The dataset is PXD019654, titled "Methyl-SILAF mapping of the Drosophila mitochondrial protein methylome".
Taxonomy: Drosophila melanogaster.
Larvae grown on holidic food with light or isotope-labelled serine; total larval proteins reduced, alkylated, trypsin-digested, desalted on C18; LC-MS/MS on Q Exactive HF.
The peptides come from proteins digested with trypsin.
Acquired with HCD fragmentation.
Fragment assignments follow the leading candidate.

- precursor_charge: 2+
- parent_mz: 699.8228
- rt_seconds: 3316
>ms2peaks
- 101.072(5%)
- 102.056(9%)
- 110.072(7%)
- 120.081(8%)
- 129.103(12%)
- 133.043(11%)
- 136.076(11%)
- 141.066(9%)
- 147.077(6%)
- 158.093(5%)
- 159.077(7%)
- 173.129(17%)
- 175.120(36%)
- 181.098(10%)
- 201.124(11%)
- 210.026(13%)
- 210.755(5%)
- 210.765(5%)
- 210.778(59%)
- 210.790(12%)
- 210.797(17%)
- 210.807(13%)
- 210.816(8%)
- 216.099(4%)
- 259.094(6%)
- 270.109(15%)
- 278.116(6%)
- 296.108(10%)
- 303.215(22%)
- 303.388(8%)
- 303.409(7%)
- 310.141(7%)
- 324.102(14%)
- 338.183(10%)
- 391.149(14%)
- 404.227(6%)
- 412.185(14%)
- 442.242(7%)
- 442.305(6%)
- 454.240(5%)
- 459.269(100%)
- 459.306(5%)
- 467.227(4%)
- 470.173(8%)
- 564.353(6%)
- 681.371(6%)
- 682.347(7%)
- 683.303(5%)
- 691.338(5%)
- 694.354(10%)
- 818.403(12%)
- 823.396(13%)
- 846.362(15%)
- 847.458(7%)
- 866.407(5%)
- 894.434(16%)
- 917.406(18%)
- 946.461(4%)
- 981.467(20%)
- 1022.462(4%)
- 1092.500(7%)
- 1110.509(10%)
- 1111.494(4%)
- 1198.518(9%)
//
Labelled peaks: 175.120 y1, 338.183 y2, 467.227 y3, 683.303 y5, 846.362 y6, 917.406 y7, 1111.494 y9, 1198.518 y10, 201.124 b2, 158.093 y1-NH3, 173.129 a2, 102.056 imm(E), 110.072 imm(H), 136.076 imm(Y)
Best hit: TVSGHAYTDEYR
Posterior probability: 99%
Lower-ranked matches: none found
Mods: none | Calculated monoisotopic mass: 1397.6212 Da | Explained intensity: 21% | Bond coverage: 8 of 11 | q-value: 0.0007 | Species: Drosophila melanogaster